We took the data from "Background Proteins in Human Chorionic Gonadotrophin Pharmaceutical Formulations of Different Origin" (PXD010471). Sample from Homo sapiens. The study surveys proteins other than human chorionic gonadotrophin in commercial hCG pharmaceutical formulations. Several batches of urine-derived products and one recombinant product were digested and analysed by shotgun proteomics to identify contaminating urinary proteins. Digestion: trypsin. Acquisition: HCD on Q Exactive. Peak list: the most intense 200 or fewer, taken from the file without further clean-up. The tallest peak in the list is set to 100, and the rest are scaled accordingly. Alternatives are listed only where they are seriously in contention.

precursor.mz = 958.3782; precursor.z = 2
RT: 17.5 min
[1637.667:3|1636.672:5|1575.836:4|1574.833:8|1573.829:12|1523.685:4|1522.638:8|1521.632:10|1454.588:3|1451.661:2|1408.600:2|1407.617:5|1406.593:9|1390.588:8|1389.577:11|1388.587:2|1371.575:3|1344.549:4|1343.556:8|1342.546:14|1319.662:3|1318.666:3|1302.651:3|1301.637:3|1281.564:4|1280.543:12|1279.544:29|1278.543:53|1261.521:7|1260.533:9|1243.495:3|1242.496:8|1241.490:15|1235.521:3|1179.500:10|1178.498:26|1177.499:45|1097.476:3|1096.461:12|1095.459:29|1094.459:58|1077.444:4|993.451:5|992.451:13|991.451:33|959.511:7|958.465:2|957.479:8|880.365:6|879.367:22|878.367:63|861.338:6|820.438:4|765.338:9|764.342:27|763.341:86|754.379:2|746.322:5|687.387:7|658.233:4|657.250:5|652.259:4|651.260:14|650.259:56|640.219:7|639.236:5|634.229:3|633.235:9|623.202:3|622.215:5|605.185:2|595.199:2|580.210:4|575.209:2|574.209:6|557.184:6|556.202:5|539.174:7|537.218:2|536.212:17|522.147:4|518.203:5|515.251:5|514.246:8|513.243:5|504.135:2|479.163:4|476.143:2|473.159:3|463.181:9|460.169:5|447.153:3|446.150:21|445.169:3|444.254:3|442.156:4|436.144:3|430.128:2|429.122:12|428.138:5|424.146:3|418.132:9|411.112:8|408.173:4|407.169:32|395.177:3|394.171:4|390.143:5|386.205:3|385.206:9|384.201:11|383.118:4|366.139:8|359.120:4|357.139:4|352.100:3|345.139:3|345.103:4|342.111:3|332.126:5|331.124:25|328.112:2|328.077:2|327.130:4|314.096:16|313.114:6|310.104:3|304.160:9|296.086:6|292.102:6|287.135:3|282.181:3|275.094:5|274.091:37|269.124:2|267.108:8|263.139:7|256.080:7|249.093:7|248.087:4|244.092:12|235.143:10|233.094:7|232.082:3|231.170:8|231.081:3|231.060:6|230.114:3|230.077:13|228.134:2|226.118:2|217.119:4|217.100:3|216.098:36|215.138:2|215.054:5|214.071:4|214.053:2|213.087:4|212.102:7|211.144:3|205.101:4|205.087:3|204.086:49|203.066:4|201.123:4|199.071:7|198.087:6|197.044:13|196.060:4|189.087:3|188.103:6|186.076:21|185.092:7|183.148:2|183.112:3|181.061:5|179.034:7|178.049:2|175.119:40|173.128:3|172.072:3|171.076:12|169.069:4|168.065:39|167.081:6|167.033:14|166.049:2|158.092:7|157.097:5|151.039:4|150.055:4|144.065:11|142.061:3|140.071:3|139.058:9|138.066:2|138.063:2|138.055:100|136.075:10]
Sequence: TNDDQTM(ox)CLDINECER - high
Modifications: oxidation on M7; Molecular formula: C72H118N22O33S3; Monoisotopic mass: 1914.7394 Da; Error: +1.3 ppm; Share of listed intensity explained: 57%; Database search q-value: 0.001; Source protein: Fibrillin-1 (FBN1, P35555); Position in protein: 1882-1897; Precursor neutral mass: 1914.742 Da; Stretches of unproven order: T1-N2
Labelled peaks: 763.341: y6, 878.367: y7, 1094.459: y9, 650.259: y5, 1278.543: y11-64, 1177.499: y10-64, 175.119: y1, 216.098: b2, 991.451: y8, 407.169: y3, 1095.459: y9+i, 1279.544: y11-64+i, 764.342: y6+i, 1178.498: y10-64+i, 331.124: b3, 879.367: y7+i, 446.150: b4, 536.212: y4, 314.096: b3-17, 1241.490: y10, 651.260: y5+i, 1342.546: y11, 230.077: internal ND, 992.451: y8+i, 1280.543: y11-64+2i, 429.122: b4-17, 1096.461: y9+2i, 244.092: internal DQ, 1521.632: y13-64, 1179.500: y10-64+2i, 304.160: y2, 633.235: y5-17, 1406.593: y12-64, 1522.638: y13-64+i, 1343.556: y11+i, 1242.496: y10+i, 199.071: b2-17, 212.102: internal QT-18, 158.092: y1-17, 231.060: internal DD, 574.209: b5, 313.114: b3-18, 198.087: b2-18, 188.103: a2, 861.338: y7-17, 880.365: y7+2i, 557.184: b5-17, 428.138: b4-18, 993.451: y8+2i, 518.203: y4-18, 332.126: internal CLD, 390.143: y3-17, 657.250: b6-18, 460.169: internal DDQT, 556.202: b5-18, 408.173: y3+i, 1344.549: y11+2i, 345.103: internal NDD, 658.233: b6-17, 327.130: internal DQT-18, 652.259: y5+2i, 359.120: internal DDQ, 479.163: internal M(ox)CLD, 203.066: internal DD-28, 287.135: y2-17, 352.100: internal TM(ox)C, 230.114: internal QT, 231.081: internal ND+i, 447.153: b4+i, 1243.495: y10+2i, 473.159: internal NDDQ, 217.100: internal CL, 345.139: internal DQT, 430.128: b4-17+i, 228.134: internal IN, 537.218: y4+i, 575.209: b5+i, 476.143: internal NECE